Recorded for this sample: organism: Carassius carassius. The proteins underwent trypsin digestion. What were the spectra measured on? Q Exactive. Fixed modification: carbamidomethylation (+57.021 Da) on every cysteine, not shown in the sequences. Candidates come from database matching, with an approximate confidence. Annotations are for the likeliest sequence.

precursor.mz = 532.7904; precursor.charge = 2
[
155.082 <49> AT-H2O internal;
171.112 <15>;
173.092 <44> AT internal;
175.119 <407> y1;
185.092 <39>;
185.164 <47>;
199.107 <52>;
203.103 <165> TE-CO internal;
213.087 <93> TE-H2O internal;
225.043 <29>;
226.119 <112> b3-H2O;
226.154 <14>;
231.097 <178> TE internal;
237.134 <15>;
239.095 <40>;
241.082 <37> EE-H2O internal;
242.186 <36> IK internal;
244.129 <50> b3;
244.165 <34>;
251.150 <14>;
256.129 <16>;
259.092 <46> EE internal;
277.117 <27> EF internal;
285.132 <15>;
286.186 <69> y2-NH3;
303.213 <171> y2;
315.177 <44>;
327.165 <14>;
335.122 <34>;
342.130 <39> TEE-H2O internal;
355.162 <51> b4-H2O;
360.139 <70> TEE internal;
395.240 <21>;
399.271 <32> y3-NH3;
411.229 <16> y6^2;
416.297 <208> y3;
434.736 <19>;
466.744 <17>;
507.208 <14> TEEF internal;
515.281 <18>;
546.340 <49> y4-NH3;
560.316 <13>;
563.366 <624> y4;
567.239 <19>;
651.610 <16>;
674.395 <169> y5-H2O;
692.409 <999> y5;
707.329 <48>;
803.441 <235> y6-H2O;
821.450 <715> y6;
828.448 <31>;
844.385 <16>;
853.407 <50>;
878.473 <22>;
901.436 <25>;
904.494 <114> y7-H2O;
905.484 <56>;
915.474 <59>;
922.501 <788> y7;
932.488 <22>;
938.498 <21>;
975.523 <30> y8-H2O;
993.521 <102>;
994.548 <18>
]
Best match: AATEEFIKR (50%) or AATEEFLKR (50%)
Precursor neutral mass: 1063.566 Da